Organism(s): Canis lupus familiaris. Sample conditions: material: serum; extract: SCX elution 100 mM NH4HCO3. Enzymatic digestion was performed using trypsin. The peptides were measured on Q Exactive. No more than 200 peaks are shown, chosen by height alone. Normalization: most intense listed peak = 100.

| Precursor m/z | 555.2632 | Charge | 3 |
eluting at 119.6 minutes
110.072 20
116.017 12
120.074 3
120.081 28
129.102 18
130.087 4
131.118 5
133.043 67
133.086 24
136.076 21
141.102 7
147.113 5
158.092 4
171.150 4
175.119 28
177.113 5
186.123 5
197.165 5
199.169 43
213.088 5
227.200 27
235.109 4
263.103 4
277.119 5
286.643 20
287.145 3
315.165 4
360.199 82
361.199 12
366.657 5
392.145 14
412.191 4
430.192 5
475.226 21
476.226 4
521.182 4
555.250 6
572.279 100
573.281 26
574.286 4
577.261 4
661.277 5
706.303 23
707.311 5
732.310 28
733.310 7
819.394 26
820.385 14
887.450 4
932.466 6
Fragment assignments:
ion	m/z
y1 +R	175.119
y3 +GQ	360.199
y4 +D	475.226
y5 +P	572.279
y5(2+)	286.643
y6 +C(cam)	732.310
y6(2+)	366.657
b1 +(cam)-K	186.123
b2 +E	315.165
b3 +D	430.192
b4 +F	577.261
b5 +E	706.303
b6 +L	819.394
b7 +L	932.466
y1-NH3	158.092
int. PD	213.088
int. DF-CO	235.109
int. DF	263.103
int. FE	277.119
int. EDF	392.145
immonium F	120.081
immonium C(cam)	133.043
y5(2+) 13C	287.145
y3 13C	361.199
y4 13C	476.226
y5 13C	573.281
y5 13C2	574.286
b5 13C	707.311
y6 13C	733.310
Best match: (cam)-KEDFELLC(cam)PDGQR (40%); else KE(cam)DFELLC(cam)PDGQR (30%); else K(cam)EDFELLC(cam)PDGQR (15%)
Species: Canis lupus | Precursor neutral mass: 1662.768 Da